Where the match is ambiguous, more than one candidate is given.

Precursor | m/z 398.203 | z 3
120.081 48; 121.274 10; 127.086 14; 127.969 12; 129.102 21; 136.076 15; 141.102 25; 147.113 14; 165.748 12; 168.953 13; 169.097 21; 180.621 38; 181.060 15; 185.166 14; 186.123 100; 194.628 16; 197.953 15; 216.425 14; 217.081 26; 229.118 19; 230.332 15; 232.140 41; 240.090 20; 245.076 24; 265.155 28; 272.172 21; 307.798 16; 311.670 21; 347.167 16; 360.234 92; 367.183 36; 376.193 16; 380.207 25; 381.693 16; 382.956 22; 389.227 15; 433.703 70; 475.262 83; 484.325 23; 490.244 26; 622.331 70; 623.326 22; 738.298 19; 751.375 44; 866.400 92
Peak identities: {"147.113": "y1 +K", "360.234": "y3 +GR", "180.621": "y3++", "475.262": "y4 +D", "622.331": "y5 +F", "311.670": "y5++", "751.375": "y6 +E", "376.193": "y6++", "866.400": "y7 +D", "433.703": "y7++", "490.244": "y8++ +I", "129.102": "y1-H2O", "367.183": "y6-H2O++", "186.123": "a2", "217.081": "int. DE-CO", "229.118": "int. ID", "245.076": "int. DE", "120.081": "imm(F)"}
Possible peptides:
1. NVIDEFDGRK [0.99]
PTMs: none | Calculated mass: 1191.5884 Da | Share of listed intensity explained: 63% | Order not fixed by the main ion series: N1-V2, G8-R9

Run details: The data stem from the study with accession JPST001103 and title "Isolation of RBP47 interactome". Sampled organism(s): Arabidopsis thaliana. The sample: material: leaf; extract: anti-GFP immunoprecipitate, on-bead tryptic digest. The protein sample was treated with trypsin for digestion. Instrument for these spectra: LTQ Orbitrap.